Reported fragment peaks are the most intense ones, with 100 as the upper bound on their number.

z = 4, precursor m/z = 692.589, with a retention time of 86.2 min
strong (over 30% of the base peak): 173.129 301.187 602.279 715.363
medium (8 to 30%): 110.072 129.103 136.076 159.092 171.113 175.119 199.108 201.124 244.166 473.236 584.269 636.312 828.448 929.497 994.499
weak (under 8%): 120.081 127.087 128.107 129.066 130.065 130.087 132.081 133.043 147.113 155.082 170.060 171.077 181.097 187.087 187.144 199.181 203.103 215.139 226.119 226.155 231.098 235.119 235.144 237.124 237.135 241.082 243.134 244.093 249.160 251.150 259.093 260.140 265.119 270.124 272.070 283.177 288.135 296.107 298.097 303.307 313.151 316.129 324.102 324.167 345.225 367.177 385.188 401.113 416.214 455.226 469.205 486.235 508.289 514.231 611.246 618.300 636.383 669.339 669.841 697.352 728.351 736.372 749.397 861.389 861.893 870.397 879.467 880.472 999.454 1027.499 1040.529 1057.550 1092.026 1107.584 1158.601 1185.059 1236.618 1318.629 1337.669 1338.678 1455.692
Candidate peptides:
- SLPTWENENKIHC[Carbamidomethyl]TQTLLEGDGPK (confidence 99%)
Mods: carbamidomethylation on C13
Molecular formula: C119H187N33O41S
Bond coverage: 18 of 23
Protein: Cellular retinoic acid-binding protein 1 (Crabp1, P62965)
Location: 84-107
Stretches of unproven order: S1-L2, N7-I11
Peak labels: imm(H) = 110.072 | internal GP-CO = 127.087 | y1-H2O = 129.103 | y1-NH3 = 130.087 | imm(C(cam)) = 133.043 | y1 = 147.113 | internal GP = 155.082 | imm(W) = 159.092 | internal PT-CO = 171.113 | a2 = 173.129 | internal PT-H2O = 181.097 | internal TL-CO = 187.144 | internal PT = 199.108 | b2 = 201.124 | internal TL = 215.139 | y2-H2O = 226.155 | y5^2+ = 237.124 | internal LE = 243.134 | internal EN = 244.093 | y2 = 244.166 | internal IH = 251.150 | internal TW-CO = 260.140 | internal TW-H2O = 270.124 | y3-H2O = 283.177 | internal TW = 288.135 | internal HC[Carbamidomethyl] = 298.097 | y3 = 301.187 | internal WE = 316.129 | internal PTW-H2O = 367.177 | internal PTW = 385.188 | y4 = 416.214 | y5-H2O = 455.226 | y5 = 473.236 | internal NENK = 486.235 | internal PTWE = 514.231 | y6-H2O = 584.269 | y6 = 602.279 | y21^4+ = 618.300 | y7-H2O = 697.352 | y7 = 715.363 | y13^2+ = 728.351 | y8 = 828.448 | y9 = 929.497 | y18^2+ = 1027.499 | y10-NH3 = 1040.529 | y10 = 1057.550 | y19^2+ = 1092.026 | y11 = 1158.601 | y20^2+ = 1185.059 | y12 = 1318.629 | y13 = 1455.692
Apparently also in the isolation window: VHSPSGALEEC[Carbamidomethyl]YVTEIDQDKYAVR (4+, m/z 692.33): y1 = 175.119 | b2 = 237.135 | b3 = 324.167 | y3 = 345.225 | y4 = 508.289 | b7 = 636.312 | y5 = 636.383 | b8 = 749.397 | y7 = 879.467 | y8 = 994.499 | y9 = 1107.584 | y10 = 1236.618 | y11 = 1337.669

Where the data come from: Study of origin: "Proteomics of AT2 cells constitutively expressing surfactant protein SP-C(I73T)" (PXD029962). Organism of origin: Mus musculus. Recorded for this sample: strain: C57BL/6J; material: isolated lung alveolar type 2 cells; genotype: wild type (WT/CreERT). Digest: trypsin. The measurements used Q Exactive HF as the mass spectrometer and HCD for fragmentation.